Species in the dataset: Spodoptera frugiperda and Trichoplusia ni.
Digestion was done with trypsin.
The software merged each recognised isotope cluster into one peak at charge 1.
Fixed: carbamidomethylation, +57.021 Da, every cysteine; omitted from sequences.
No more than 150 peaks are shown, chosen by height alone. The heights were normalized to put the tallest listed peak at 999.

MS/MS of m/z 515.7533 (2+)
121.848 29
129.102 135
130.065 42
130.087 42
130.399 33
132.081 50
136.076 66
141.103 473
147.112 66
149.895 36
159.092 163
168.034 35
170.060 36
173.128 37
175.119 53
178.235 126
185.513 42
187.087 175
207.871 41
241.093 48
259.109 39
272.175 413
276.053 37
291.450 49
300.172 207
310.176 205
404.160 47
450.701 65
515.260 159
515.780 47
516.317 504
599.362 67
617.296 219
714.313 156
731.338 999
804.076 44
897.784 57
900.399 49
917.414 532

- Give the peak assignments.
  y1-H2O	129.10
y1-NH3	130.09
Y immonium	136.08
y1	147.11
W immonium	159.09
a2	272.18
b2	300.17
y2	310.18
y7-NH3++	450.70
y5	617.30
y6-NH3	714.31
y6	731.34
y7-NH3	900.40
y7	917.41

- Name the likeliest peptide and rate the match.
  LWNGSYYK
P(correct): 99%

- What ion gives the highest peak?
  Identity of m/z 731.338: y6 - the last 6 residues (NGSYYK), charge 1+.

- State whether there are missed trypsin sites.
  Missed sites: 0.